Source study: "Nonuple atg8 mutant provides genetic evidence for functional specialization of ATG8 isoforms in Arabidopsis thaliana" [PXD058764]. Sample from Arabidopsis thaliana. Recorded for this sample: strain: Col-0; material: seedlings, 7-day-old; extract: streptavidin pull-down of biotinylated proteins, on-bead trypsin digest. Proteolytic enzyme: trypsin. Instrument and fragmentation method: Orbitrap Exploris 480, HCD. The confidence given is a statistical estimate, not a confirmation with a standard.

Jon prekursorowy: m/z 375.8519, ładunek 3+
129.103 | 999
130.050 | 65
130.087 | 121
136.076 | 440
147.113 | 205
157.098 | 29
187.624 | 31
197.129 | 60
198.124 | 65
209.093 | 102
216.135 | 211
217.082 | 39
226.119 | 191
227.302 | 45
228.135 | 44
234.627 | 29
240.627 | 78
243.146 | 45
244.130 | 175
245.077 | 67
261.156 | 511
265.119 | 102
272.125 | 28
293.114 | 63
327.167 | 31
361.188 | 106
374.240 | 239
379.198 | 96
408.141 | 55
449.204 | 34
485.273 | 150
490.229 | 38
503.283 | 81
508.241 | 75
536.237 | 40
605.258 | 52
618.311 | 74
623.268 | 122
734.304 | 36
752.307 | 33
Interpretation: SKYEDEINK, probability 0.99
Theoretical neutral mass: 1124.5350 Da
Error: -1.0 ppm
Intensity explained: 85%
Bond coverage: 7 of 8
Observed mass: 1124.534 Da
Peak assignments: {"129.103": "y1-H2O", "130.087": "y1-NH3", "136.076": "Imm-Y", "147.113": "y1", "187.624": "y3(2+)", "198.124": "b2-H2O", "216.135": "b2", "217.082": "internal ED-CO", "228.135": "internal IN", "243.146": "y2-H2O", "244.130": "y2-NH3", "245.077": "internal ED", "261.156": "y2", "265.119": "internal YE-CO", "293.114": "internal YE", "361.188": "b3-H2O", "374.240": "y3", "379.198": "b3", "408.141": "internal YED", "485.273": "y4-H2O", "503.283": "y4", "508.241": "b4", "536.237": "internal KYED", "605.258": "b5-H2O", "618.311": "y5", "623.268": "b5", "734.304": "b6-H2O", "752.307": "b6"}